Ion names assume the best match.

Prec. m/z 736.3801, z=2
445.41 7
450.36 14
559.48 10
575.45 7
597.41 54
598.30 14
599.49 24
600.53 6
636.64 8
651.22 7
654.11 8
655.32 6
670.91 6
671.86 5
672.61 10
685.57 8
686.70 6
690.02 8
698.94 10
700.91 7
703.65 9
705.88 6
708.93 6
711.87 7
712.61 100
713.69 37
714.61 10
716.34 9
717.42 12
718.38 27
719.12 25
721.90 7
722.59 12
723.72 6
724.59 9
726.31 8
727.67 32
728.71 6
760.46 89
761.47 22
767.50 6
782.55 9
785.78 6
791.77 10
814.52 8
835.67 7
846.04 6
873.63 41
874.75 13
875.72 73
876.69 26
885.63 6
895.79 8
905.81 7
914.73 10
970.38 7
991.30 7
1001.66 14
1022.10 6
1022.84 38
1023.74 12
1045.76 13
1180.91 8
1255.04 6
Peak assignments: 450.36 -> y5+; 597.41 -> y6+; 598.30 -> y6+ isotope; 599.49 -> b5+; 600.53 -> b5+ isotope; 712.61 -> b6+; 713.69 -> b6+ isotope; 727.67 -> p-H2O++; 760.46 -> y7+; 761.47 -> y7+ isotope; 873.63 -> y8+; 874.75 -> y8+ isotope; 875.72 -> b7+; 876.69 -> b7+ isotope; 1001.66 -> y9+; 1022.84 -> b8+; 1023.74 -> b8+ isotope; 1180.91 -> b10+
Call: LFPLQLYFGTTDG
Reliability: 99%
PTMs: none; Calculated mass: 1470.7395 Da; Mass error: +4.2 ppm; Matched intensity: 61%; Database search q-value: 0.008; Cleavage: one end was not made by the enzyme; Residues the ladder does not order: L1-L4, G9-T10, T11-G13

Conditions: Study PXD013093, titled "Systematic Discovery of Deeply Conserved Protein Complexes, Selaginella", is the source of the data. The sample analysed here came from Selaginella moellendorffii. Experimental condition: run type: fraction series; material: green tissue; extract: native protein extract, size exclusion chromatography; fraction: SEC fraction 20. Digestion was done with trypsin. The instrument used was Orbitrap Fusion Lumos. The fragment scans are low resolution (about ±0.5 m/z).